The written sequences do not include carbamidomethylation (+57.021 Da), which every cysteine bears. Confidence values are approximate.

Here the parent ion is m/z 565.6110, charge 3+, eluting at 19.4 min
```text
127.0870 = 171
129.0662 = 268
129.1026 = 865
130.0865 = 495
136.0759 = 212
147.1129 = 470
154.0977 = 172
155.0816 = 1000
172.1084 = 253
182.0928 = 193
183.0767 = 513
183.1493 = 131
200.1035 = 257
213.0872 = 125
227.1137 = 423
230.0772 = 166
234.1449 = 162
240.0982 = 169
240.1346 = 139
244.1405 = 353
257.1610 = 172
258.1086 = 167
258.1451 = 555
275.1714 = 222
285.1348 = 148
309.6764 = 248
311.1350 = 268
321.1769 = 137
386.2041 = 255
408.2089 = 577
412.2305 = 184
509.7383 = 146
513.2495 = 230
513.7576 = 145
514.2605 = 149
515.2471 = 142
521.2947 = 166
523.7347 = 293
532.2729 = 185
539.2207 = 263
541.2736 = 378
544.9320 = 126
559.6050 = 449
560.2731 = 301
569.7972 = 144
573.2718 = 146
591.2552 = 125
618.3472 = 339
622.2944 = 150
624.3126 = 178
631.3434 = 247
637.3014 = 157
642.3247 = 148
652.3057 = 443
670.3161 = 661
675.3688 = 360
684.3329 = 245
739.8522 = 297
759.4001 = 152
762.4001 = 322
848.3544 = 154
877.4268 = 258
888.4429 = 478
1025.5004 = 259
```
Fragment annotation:
ion	m/z
y1 +K	147.1129
y2 +Q	275.1714
y4 +QE	532.2729
y5 +V	631.3434
y6 +Q	759.4001
y7 +E	888.4429
y8 +H	1025.5004
y8(2+)	513.2495
y9(2+) +L	569.7972
y11(2+) +DN	684.3329
b2 +QA	200.1035
b6	670.3161
y1-H2O	129.1026
y1-NH3	130.0865
y2-H2O	257.1610
y2-NH3	258.1451
y3-H2O	386.2041
y4-H2O	514.2605
y4-NH3	515.2471
y12-NH3(2+)	739.8522
b2-H2O	182.0928
b2-NH3	183.0767
b3-NH3	311.1350
b5-H2O	539.2207
b6-H2O	652.3057
b9-H2O(2+)	523.7347
b10-H2O(2+)	573.2718
b11-H2O(2+)	637.3014
a2	172.1084
a6	642.3247
prec-H2O(3+)	559.6050
int. DN	230.0772
int. EQ-H2O	240.0982
int. EQ	258.1086
Interpretation: QAQDNLHEQVQEQK
Confidence in the match: 0.90
PTMs: none
Molecular formula: C69H111N23O27
Calculated monoisotopic mass: 1693.8020 Da
Precursor mass error: +5.4 ppm
Cleavages seen: 10 of 13
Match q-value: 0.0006
Protein: Early endosome antigen 1 (EEA1, A0A671X967)
Order taken from the database: Q1-A2, D4-N5, Q11-E12
Probable co-eluting peptide: SRPAEEM(+15.99)DSGPISSSK (3+, m/z 565.26): y2 234.1449, b2 244.1405, y3 321.1769, y4 408.2089, b4 412.2305, y5 521.2947, b5 541.2736, y6 618.3472, y7 675.3688, y8 762.4001, y9 877.4268

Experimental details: Derived from Sparus aurata. Sample conditions: material: skin mucus; treatment: hypoxia. enzyme=trypsin. Instrument for these spectra: Q Exactive.